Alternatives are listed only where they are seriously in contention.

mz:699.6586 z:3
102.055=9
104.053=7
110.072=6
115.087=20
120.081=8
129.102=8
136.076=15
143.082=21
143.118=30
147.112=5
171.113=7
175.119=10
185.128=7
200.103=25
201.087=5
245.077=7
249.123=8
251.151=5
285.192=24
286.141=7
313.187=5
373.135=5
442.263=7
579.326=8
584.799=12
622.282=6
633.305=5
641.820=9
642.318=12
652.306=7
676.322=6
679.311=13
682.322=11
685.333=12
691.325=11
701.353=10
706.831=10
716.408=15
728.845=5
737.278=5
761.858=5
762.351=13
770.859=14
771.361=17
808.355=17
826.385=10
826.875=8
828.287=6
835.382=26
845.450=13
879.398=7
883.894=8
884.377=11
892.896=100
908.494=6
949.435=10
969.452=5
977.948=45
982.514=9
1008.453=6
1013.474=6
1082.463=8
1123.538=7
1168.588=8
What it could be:
1. AAGIDEQEN[Deamidated]WHEGKENIR 85%
2. AAGIDEQ[Deamidated]ENWHEGKENIR 15%
Chemical formula: C88H133N27O33; Monoisotopic mass: 2095.9559 Da; Intensity explained: 70%; Protein match: Cytosol aminopeptidase (LAP3, P28838); Species: Homo sapiens; Precursor neutral mass: 2095.954 Da; Order not fixed by the main ion series: G13-I17
Fragment assignments (best match):
- imm. E, 102.055
- imm. H, 110.072
- a2, 115.087
- b2, 143.082
- int(GI-CO), 143.118
- int(GI), 171.113
- y1, 175.119
- b3, 200.103
- int(DE), 245.077
- a4, 285.192
- int(GID), 286.141
- b4, 313.187
- int(DEQ), 373.135
- y9++, 584.799
- y10-H2O++, 633.305
- y10++, 642.318
- y16+++, 652.306
- y11++, 706.831
- y6, 716.408
- y12-H2O++, 761.858
- y12-NH3++, 762.351
- y12++, 770.859
- y12++ M+1, 771.361
- y13-H2O++, 826.385
- y13-NH3++, 826.875
- y13++, 835.382
- y7, 845.450
- y14-H2O++, 883.894
- y14-NH3++, 884.377
- y14++, 892.896
- y15++, 949.435
- y16++, 977.948
- y8, 982.514
- y17++, 1013.474
- y9, 1168.588

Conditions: Taxonomy: Homo sapiens. Sample details: material: prostate tissue, FFPE radical prostatectomy; extract: whole cell protein extract, FASP digest; method: super-SILAC spike-in, SAX fractionation, Q Exactive. The digestion used trypsin. Fragmentation = HCD.